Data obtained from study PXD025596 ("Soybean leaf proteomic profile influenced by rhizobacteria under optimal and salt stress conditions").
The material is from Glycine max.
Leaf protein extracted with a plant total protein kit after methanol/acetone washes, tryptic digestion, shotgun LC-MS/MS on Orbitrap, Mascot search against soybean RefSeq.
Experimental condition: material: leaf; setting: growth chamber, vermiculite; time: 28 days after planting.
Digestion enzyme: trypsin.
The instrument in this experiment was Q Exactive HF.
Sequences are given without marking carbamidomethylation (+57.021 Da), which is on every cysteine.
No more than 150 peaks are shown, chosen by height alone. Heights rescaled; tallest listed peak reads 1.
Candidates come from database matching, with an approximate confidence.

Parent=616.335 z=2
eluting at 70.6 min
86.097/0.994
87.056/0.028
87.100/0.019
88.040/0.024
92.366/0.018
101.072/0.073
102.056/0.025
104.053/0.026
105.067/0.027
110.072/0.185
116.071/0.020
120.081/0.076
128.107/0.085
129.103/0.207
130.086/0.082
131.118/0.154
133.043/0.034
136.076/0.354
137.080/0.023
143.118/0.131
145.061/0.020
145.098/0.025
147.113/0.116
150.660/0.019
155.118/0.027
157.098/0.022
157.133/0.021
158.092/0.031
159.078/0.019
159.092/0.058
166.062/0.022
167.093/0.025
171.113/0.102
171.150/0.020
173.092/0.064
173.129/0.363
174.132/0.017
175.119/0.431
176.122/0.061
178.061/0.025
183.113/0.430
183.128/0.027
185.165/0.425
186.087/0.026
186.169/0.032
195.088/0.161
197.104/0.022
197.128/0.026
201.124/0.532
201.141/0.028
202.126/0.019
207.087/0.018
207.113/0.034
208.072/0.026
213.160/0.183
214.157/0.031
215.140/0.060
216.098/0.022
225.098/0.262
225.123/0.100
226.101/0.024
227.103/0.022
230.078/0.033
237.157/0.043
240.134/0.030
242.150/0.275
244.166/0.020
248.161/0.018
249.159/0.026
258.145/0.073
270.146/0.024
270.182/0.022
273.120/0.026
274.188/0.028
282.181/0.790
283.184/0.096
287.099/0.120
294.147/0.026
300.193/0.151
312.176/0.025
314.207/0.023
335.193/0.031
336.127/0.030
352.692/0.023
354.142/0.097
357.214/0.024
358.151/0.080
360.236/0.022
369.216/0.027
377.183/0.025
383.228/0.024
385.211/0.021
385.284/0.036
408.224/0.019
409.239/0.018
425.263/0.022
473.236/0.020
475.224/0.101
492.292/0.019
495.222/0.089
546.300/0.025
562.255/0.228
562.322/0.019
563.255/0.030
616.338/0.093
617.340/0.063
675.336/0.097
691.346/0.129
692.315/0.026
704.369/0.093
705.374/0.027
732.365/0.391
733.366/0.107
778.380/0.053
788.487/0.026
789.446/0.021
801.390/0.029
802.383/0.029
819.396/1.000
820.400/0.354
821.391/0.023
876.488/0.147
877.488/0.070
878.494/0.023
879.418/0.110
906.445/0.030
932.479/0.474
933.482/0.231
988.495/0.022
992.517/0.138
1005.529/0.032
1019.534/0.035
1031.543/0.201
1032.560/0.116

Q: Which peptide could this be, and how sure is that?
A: VTVISGLSGQDR, 99%

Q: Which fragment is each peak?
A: 86.097 -> immonium L/I | 87.100 -> immonium L/I 13C | 88.040 -> immonium D | 101.072 -> immonium Q | 143.118 -> GL-CO internal | 145.061 -> SG internal | 158.092 -> y1-NH3 | 171.113 -> GL internal | 173.129 -> a2 | 174.132 -> a2 13C | 175.119 -> y1 | 176.122 -> y1 13C | 183.113 -> b2-H2O | 185.165 -> VI-CO internal | 186.087 -> GQ internal | 186.169 -> VI-CO internal 13C | 201.124 -> b2 | 202.126 -> b2 13C | 213.160 -> VI internal | 240.134 -> ISG-H2O internal | 258.145 -> ISG internal | 273.120 -> y2-NH3 | 282.181 -> b3-H2O | 283.184 -> b3-H2O 13C | 300.193 -> b3 | 314.207 -> TVI internal | 357.214 -> VISG internal | 475.224 -> y4 | 562.255 -> y5 | 563.255 -> y5 13C | 616.338 -> precursor(2+) | 675.336 -> y6 | 732.365 -> y7 | 733.366 -> y7 13C | 801.390 -> y8-H2O | 802.383 -> y8-NH3 | 819.396 -> y8 | 820.400 -> y8 13C | 932.479 -> y9 | 933.482 -> y9 13C | 1031.543 -> y10

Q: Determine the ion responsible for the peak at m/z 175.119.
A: m/z: 175.119 | Ion: y1 | Description: the last residue (R), charge 1+

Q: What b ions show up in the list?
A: b2 and b3.